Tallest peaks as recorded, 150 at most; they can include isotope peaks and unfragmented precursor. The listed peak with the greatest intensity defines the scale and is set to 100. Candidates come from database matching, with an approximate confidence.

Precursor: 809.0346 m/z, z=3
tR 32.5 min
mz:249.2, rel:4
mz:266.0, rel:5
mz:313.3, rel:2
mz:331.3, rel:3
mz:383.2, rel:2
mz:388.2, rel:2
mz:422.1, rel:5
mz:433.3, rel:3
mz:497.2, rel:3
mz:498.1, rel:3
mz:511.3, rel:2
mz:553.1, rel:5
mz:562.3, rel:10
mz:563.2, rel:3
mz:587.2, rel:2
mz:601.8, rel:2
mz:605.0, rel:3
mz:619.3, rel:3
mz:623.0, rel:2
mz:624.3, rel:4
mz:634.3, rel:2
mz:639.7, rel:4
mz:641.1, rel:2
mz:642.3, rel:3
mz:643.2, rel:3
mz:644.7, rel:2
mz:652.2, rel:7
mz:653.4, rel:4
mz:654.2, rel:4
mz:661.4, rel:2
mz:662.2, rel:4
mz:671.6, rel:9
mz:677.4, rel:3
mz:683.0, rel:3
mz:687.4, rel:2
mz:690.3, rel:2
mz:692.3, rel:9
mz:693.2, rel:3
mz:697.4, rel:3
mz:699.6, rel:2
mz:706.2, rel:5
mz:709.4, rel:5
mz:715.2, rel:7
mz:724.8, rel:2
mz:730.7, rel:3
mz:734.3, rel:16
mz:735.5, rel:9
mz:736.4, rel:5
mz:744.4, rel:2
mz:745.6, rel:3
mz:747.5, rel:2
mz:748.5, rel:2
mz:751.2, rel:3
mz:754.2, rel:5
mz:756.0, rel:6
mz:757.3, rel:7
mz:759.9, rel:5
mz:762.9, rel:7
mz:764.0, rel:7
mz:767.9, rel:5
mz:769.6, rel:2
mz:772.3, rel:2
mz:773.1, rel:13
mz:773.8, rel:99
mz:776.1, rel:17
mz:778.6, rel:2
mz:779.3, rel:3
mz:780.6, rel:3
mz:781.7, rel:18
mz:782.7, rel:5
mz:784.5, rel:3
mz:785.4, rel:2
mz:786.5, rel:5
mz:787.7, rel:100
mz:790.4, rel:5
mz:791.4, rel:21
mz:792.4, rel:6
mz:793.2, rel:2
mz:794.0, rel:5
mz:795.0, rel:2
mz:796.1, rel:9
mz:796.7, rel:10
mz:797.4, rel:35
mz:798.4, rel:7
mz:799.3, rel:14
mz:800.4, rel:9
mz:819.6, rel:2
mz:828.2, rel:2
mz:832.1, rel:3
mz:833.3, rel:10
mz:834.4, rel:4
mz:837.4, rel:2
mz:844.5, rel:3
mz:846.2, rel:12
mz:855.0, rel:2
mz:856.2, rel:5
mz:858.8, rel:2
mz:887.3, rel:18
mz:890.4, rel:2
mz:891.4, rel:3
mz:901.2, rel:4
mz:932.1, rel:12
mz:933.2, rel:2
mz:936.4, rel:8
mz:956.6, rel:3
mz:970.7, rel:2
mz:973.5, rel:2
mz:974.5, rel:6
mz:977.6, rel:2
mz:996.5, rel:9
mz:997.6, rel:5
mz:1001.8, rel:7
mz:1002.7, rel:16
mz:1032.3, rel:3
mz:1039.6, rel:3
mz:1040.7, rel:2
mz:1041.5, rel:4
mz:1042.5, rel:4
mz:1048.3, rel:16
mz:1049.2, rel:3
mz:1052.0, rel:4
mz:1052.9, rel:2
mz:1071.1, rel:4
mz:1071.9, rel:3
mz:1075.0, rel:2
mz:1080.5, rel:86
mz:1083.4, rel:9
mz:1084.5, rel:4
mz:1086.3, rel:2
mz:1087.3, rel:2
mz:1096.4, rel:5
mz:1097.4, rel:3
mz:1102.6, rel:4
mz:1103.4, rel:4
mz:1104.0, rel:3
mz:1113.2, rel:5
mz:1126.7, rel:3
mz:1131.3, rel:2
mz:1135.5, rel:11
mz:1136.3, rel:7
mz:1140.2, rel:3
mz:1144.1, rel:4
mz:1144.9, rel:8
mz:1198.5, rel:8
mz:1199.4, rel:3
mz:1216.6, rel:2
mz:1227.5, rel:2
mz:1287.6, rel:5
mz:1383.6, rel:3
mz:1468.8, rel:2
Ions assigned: y4 = 433.3; y5 = 562.3; y6 = 677.4; y7 = 734.3; y8 = 833.3; y9 = 996.5; y10 = 1083.4; y11 = 1198.5; y16 2+ = 887.3; y18 2+ = 1002.7; y20 2+ = 1080.5; y21 2+ = 1144.9; b2 = 266.0; b4 = 422.1; b5 = 553.1; b6 = 652.2; b7 = 709.4; b10 = 1041.5; b11 = 1227.5; b12 2+ = 671.6; b14 2+ = 796.7; b15 2+ = 846.2; y21-H2O 2+ = 1135.5; b6-H2O = 634.3; b7-NH3 = 692.3; b14-H2O 2+ = 787.7; y5 13C = 563.2; b7-NH3 13C = 693.2; y7 13C = 735.5; y8 13C = 834.4; y9 13C = 997.6; b10 13C = 1042.5; y10 13C = 1084.5; y11 13C = 1199.4
Ranking:
1) HQGVMVGM(ox)GQK(cm)DSYVGDEAQSK, 0.75
2) something unlisted, 0.25
Measured neutral mass: 2424.082 Da

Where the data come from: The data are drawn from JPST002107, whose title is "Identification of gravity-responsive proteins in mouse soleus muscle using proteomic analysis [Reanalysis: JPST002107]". Origin (species): Mus musculus. Proteolysis was carried out with trypsin. MS2 spectra: CID, acquired on LTQ Orbitrap Elite. Fragment m/z values are accurate only to about 0.5.